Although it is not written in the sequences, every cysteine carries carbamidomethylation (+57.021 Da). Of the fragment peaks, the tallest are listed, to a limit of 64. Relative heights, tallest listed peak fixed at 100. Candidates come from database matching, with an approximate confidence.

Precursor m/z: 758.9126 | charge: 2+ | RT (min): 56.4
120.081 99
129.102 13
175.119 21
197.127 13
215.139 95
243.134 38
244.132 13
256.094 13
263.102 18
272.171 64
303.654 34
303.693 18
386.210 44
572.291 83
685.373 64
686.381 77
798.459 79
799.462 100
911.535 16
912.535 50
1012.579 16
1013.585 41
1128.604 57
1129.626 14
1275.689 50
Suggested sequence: ELFDTLLLWNPR
Probability: 99%
Other candidates: n/a
Modified residues: none
Molecular formula: C72H109N17O19
Calculated mass: 1515.8086 Da
Precursor error: +1.4 ppm
Cleavages seen: 9 of 11
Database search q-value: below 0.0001
Explained peaks: 120.081 is immonium F, 175.119 is y1, 215.139 is a2, 243.134 is b2, 263.102 is int(FD), 272.171 is y2, 386.210 is y3, 572.291 is y4, 685.373 is y5, 798.459 is y6, 911.535 is y7, 1012.579 is y8

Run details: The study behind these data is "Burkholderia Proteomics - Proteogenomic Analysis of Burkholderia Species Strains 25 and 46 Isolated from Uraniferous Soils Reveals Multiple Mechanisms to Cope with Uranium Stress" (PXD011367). Taxonomy: Burkholderia sp. H5.7(2011). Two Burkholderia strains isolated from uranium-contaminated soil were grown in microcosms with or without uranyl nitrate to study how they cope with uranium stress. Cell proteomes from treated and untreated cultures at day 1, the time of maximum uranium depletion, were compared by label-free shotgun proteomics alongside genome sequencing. Sample conditions: strain: SRS-46; genome: SAMN08567954; material: cells; treatment: uranyl nitrate; dose: 1000 µM uranium; time: 1 day; medium: 4 M medium with 0.04% yeast extract. The digest was prepared with trypsin. The peptides were measured on Q Exactive.